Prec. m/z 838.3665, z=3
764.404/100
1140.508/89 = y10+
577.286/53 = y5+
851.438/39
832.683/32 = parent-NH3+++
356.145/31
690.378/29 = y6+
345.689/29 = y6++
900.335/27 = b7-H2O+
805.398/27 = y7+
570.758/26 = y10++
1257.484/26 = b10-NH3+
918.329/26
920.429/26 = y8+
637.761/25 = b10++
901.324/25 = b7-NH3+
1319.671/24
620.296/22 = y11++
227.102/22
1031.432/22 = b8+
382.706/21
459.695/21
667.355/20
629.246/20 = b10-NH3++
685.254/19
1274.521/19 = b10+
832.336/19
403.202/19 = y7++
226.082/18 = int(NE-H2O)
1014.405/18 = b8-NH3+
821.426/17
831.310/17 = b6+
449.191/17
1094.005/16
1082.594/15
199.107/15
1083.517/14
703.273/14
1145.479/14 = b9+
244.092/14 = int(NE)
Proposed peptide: (+43.01)-REDEEESLNEVGYDDIGGC(+57.02)RK
Confidence in the match: near certain
PTMs: carbamylation on the N-terminus and carbamidomethylation on C19 | Elemental formula: C100H157N31O43S | Precursor mass error: +0.2 ppm | Explained intensity: 57% | Cleavages seen: 9 of 20 | Source protein: Transitional endoplasmic reticulum ATPase (VCP, P55072) | Protein positions: 191-211 | Taxon: Homo sapiens | Observed mass: 2512.078 Da | Order taken from the database: R1-E6, S7-L8, G12-Y13, G17-K21

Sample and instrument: The biological source of the sample is Homo sapiens. The sample: strain: U2OS; material: whole cell lysate; method: SILAC (light vs heavy arginine), Q Exactive Top10 DDA. Proteins were digested with trypsin. The technique used to fragment the peptides was HCD.